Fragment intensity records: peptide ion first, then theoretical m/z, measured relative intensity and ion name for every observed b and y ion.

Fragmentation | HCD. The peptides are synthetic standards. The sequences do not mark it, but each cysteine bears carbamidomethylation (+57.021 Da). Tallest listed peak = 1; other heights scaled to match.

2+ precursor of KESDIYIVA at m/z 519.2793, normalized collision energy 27
189.123 (0.32) [y2] 258.145 (0.01) [b2] 302.207 (0.01) [y3]
368.679 (0.05) [b6++] 425.221 (0.07) [b7++] 460.204 (0.01) [b4]
474.755 (0.02) [b8++] 573.288 (0.13) [b5] 736.351 (0.62) [b6]
849.435 (1.00) [b7] 948.504 (0.07) [b8]

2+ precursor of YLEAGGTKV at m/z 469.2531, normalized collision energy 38
118.086 (0.09) [y1] 246.181 (1.00) [y2] 277.155 (0.60) [b2]
347.229 (0.44) [y3] 404.250 (0.20) [y4] 406.197 (0.09) [b3]
461.272 (0.57) [y5] 477.234 (0.02) [b4] 532.309 (0.76) [y6]
661.352 (0.81) [y7] 774.436 (0.27) [y8]

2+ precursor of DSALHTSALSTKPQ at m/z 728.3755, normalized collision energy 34
147.076 (0.16) [y1] 203.066 (0.02) [b2] 244.129 (1.00) [y2]
274.103 (0.07) [b3] 372.224 (0.07) [y3] 387.187 (0.02) [b4]
473.272 (0.02) [y4] 524.246 (0.15) [b5] 535.285 (0.07) [y10++]
560.304 (0.05) [y5] 591.828 (0.01) [y11++] 625.294 (0.10) [b6]
627.346 (0.01) [y12++] 655.341 (0.02) [b13++] 670.862 (0.01) [y13++]
673.388 (0.02) [y6] 712.326 (0.04) [b7] 744.425 (0.02) [y7]
783.363 (0.09) [b8] 831.457 (0.05) [y8] 896.447 (0.09) [b9]
932.505 (0.07) [y9] 983.479 (0.03) [b10] 1069.564 (0.04) [y10]
1084.527 (0.01) [b11] 1212.622 (0.03) [b12]

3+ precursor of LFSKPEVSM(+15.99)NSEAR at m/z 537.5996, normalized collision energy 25
175.119 (0.02) [y1] 246.156 (0.08) [y2] 261.160 (0.20) [b2]
288.640 (0.01) [y5++] 348.192 (0.02) [b3] 351.695 (0.01) [b6++]
362.158 (0.05) [y6++] 375.199 (0.06) [y3] 401.229 (0.01) [b7++]
405.674 (0.10) [y7++] 444.745 (0.01) [b8++] 455.208 (0.01) [y8++]
462.231 (0.09) [y4] 476.287 (0.01) [b4] 518.263 (0.01) [b9++]
568.256 (0.32) [y10++] 575.284 (0.01) [b10++] 576.274 (0.22) [y5]
618.800 (0.01) [b11++] 632.304 (0.06) [y11++] 675.820 (1.00) [y12++]
702.382 (0.03) [b6] 723.309 (0.06) [y6] 749.354 (0.50) [y13++]
801.451 (0.07) [b7] 810.341 (0.09) [y7] 888.483 (0.03) [b8]
909.409 (0.02) [y8] 1035.518 (0.01) [b9] 1038.452 (0.01) [y9]
1135.505 (0.11) [y10]

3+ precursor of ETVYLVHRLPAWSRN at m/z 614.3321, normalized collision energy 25
133.061 (0.45) [y1] 231.098 (0.14) [b2] 330.166 (0.13) [b3]
365.685 (0.10) [y6++] 500.278 (0.21) [y8++] 556.317 (0.24) [b9++]
568.807 (0.41) [y9++] 618.341 (0.54) [y10++] 674.883 (0.54) [y11++]
730.363 (0.28) [y6] 756.415 (1.00) [y12++] 805.949 (0.57) [y13++]
843.447 (0.09) [y7]